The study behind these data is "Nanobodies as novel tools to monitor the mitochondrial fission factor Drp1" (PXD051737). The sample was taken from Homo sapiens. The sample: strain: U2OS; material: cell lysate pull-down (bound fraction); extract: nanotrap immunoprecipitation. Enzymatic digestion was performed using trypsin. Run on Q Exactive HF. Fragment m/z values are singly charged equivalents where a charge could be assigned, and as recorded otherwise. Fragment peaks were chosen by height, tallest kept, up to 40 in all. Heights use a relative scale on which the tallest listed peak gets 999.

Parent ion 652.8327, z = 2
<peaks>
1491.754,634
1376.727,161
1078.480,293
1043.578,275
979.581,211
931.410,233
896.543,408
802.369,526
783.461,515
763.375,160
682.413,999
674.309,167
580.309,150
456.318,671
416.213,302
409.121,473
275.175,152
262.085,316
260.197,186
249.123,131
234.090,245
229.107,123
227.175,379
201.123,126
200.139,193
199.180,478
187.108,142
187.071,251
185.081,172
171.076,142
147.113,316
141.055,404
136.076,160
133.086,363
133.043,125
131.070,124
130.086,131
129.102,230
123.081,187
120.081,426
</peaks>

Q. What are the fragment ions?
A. 147.113 = y1 +K, 260.197 = y2 +L, 456.318 = y4 +PV, 682.413 = y6 +PE, 783.461 = y7 +T, 896.543 = y8 +L, 1043.578 = y9 +M(ox), 262.085 = b2 +C(cam)T, 409.121 = b3 +M(ox), 129.102 = y1-H2O, 130.086 = y1-NH3, 979.581 = y9-CH4SO, 133.043 = a1, 234.090 = a2

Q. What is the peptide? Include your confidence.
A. C(cam)TM(ox)LTPEPVLK (prob. 99%)

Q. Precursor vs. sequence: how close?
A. -0.6 ppm, based on a calculated m/z of 652.8331.

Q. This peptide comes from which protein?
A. Glycine--tRNA ligase (GARS1, P41250), residues 180 to 190.